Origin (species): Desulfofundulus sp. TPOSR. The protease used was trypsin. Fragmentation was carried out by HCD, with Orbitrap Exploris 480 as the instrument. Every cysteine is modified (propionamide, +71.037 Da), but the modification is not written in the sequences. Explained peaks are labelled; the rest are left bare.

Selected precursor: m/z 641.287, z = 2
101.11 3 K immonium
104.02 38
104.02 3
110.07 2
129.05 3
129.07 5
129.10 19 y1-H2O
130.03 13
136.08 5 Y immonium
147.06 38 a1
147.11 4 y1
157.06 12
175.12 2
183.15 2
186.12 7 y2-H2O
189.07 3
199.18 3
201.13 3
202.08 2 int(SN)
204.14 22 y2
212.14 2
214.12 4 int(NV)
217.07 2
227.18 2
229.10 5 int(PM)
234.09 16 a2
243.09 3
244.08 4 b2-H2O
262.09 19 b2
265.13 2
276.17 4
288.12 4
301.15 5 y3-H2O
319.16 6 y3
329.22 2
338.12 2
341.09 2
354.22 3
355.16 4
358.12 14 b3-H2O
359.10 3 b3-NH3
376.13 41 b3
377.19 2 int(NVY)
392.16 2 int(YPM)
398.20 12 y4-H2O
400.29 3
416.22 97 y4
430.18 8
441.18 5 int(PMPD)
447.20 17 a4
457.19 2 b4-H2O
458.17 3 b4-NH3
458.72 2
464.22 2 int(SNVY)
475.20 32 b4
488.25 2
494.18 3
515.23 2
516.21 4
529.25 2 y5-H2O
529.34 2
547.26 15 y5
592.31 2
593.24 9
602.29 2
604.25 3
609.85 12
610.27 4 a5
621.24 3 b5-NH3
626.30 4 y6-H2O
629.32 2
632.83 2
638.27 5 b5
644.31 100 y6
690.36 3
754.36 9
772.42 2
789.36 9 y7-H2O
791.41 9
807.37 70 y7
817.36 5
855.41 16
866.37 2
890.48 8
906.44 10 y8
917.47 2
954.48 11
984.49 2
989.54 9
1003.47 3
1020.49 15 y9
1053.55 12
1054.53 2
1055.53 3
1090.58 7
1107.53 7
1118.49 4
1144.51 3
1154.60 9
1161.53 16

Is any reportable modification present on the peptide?
No modifications to list.

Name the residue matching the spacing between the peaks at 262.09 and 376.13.
The gap equals 114.04 and corresponds to asparagine (N), which has a residue mass of 114.04.

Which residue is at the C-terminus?
Lysine (K).

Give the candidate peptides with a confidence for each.
* CSNVYPMPDGK: 99%
Apparently also in the isolation window: KTVVTGVEM(+15.99)FR/2 at m/z 641.85, with 175.12 is y1 | 329.22 is b3 | 754.36 is y6 | 855.41 is y7 | 1053.55 is y9 | 1154.60 is y10